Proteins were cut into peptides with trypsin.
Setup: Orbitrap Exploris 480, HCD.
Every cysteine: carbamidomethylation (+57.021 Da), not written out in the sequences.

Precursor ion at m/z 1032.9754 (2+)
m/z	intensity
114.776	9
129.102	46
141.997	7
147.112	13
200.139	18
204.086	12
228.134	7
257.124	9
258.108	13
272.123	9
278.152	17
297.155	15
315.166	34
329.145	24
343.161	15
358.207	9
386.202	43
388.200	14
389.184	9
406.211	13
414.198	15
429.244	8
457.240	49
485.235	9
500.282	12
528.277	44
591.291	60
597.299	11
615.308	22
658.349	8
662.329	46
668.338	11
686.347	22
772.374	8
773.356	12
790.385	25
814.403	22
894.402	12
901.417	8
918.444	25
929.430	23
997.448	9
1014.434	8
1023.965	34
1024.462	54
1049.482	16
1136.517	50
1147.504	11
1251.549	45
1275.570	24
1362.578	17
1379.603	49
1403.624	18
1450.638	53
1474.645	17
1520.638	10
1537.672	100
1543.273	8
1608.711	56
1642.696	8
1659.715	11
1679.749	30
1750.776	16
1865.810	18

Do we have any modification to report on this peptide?
The answer is no.

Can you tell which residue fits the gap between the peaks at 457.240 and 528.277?
Between the peaks lies a gap of 71.037, matching alanine (A), for which the residue mass is 71.037.

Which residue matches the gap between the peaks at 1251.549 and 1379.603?
The residue matching the gap of 128.054 is glutamine (Q), residue mass 128.059.

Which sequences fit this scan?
{"AKDAAASAQDSMQQAGQQMK": "99%"}

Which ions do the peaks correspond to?
y1-H2O+ 129.102 | y1+ 147.112 | b2+ 200.139 | int QQ 257.124 | int DAA 258.108 | y2+ 278.152 | b3-H2O+ 297.155 | b3+ 315.166 | int DAAA 329.145 | a4+ 358.207 | b4+ 386.202 | y3-H2O+ 388.200 | y3-NH3+ 389.184 | y3+ 406.211 | a5+ 429.244 | b5+ 457.240 | a6+ 500.282 | b6+ 528.277 | y5+ 591.291 | b7-H2O+ 597.299 | b7+ 615.308 | a8+ 658.349 | y6+ 662.329 | b8-H2O+ 668.338 | b8+ 686.347 | y7-NH3+ 773.356 | y7+ 790.385 | b9+ 814.403 | b18++ 894.402 | y8-NH3+ 901.417 | y8+ 918.444 | b10+ 929.430 | y19++ 997.448 | precursor-H2O++ 1023.965 | precursor-NH3++ 1024.462 | y9+ 1049.482 | y10+ 1136.517 | b12+ 1147.504 | y11+ 1251.549 | b13+ 1275.570 | y12-NH3+ 1362.578 | y12+ 1379.603 | b14+ 1403.624 | y13+ 1450.638 | b15+ 1474.645 | y14-NH3+ 1520.638 | y14+ 1537.672 | y15+ 1608.711 | b17-NH3+ 1642.696 | y16+ 1679.749 | y17+ 1750.776 | y18+ 1865.810

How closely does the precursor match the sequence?
m/z calculated: 1032.9755. Resulting error: -0.1 ppm.